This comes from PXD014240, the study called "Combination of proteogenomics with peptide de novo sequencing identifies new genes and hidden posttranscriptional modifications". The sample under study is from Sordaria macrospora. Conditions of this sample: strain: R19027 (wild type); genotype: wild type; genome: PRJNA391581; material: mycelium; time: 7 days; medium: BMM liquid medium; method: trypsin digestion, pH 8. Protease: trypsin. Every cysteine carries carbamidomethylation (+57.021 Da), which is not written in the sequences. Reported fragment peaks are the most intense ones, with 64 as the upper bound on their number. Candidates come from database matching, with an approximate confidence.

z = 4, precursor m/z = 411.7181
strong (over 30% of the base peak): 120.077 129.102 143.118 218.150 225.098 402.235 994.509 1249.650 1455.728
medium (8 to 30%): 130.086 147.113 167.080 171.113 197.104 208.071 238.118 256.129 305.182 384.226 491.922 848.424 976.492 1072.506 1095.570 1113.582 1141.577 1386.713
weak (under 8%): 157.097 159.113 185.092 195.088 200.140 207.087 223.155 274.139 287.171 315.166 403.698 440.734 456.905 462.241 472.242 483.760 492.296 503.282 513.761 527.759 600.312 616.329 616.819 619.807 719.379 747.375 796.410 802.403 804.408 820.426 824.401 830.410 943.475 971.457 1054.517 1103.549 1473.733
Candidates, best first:
- AVSHTIRDNFTPSAK (very high, 99%)
Modified residues: none | Calculated mass: 1642.8427 Da | Precursor mass error: +0.3 ppm | Intensity explained: 77% | Order taken from the database: A1-V2, T5-D8
Peak labels: y1 (147.113) | y2 (218.150) | y3 (305.182) | y4 (402.235) | y5 (503.282) | y11 (1249.650) | y12 (1386.713) | y13 (1473.733) | y13+++ (491.922) | b2 (171.113) | b8++ (440.734) | b9 (994.509) | b10 (1141.577) | y1-H2O (129.102) | y1-NH3 (130.086) | y2-H2O (200.140) | y3-H2O (287.171) | y4-H2O (384.226) | y11-H2O++ (616.329) | y11-NH3++ (616.819) | y13-H2O (1455.728) | b9-H2O (976.492) | a2 (143.118) | a10 (1113.582) | int(PS-CO) (157.097) | int(PS-H2O) (167.080) | int(PS) (185.092) | int(SH-CO) (197.104) | int(SH-H2O) (207.087) | int(SH) (225.098) | int(PSA-H2O) (238.118) | int(PSA) (256.129)